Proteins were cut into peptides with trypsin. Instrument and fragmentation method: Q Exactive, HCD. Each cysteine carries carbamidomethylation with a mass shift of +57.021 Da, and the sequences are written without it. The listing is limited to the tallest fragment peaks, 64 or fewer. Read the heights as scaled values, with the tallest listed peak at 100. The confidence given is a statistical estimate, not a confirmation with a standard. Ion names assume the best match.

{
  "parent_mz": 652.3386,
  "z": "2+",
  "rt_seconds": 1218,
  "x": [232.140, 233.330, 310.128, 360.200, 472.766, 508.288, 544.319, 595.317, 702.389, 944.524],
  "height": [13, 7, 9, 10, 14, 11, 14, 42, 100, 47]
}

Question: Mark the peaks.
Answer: {"232.140": "y2", "360.200": "y3", "544.319": "y5", "702.389": "y7", "944.524": "y8", "472.766": "y8^2", "508.288": "y9^2", "595.317": "y11^2"}

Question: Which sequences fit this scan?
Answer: GGSSAK(gg)GTALQGR (prob. 99%)

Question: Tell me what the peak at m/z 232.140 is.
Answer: Assignment for m/z 232.140: y2, i.e. the last 2 residues (GR), charge 1+.

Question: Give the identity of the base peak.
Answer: m/z 702.389 is due to y7, that is, the last 7 residues (GTALQGR), charge 1+.

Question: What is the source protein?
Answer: 2'-5'-oligoadenylate synthase 3 (Oas3, Q8VI93), residues 853 to 865.